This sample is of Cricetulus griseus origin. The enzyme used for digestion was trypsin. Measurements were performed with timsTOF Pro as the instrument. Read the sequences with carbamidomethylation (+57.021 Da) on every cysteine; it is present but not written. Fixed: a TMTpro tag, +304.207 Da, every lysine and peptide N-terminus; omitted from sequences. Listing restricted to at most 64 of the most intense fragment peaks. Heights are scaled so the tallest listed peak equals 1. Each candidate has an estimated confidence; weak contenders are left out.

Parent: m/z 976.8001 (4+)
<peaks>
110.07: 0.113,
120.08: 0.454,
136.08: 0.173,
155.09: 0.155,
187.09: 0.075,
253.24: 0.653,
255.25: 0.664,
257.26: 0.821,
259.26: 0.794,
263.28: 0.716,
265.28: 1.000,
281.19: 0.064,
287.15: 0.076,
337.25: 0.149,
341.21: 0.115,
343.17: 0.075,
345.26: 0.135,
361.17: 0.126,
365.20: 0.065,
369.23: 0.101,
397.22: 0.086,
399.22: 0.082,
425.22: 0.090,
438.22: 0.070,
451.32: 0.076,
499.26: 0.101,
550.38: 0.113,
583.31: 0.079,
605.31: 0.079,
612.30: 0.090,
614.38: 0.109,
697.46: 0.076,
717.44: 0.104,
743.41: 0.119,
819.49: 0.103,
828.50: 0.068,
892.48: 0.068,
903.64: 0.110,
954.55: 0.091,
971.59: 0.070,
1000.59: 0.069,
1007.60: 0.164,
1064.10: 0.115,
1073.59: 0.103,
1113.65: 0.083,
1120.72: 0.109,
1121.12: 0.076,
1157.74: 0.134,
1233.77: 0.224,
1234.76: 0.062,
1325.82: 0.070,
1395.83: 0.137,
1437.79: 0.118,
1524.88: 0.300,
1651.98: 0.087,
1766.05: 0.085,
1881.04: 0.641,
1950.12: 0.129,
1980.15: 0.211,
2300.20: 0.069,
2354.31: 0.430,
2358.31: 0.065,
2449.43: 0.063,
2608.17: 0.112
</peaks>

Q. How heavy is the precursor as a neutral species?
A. 3903.171 Da, calculated as (m/z − 1.00728) × 4.

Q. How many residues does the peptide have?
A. The peptide is 28 residues long.

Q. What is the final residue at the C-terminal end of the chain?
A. Residue: lysine (K).

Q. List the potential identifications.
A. LPINHQIIYQLQDVFNLLPDASLQEFVK
Match confidence: very strong, 99%

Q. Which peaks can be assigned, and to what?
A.
110.07,imm H
120.08,imm F
136.08,imm Y
451.32,y1
550.38,y2
612.30,internal PDASLQ
697.46,y3
819.49,b11++
954.55,y5
1007.60,b6
1064.10,b15++
1121.12,b16++
1233.77,b8
1437.79,y10
1524.88,b10
1766.05,b12
1881.04,b13
1980.15,b14
2354.31,b17
2449.43,b18-H2O

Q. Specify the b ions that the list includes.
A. b6, b8, b10, b11, b12, b13, b14, b15, b16 and b17.

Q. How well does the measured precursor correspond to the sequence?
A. The theoretical m/z is 976.8022, which gives an error of -2.1 ppm.

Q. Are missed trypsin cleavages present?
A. No, none.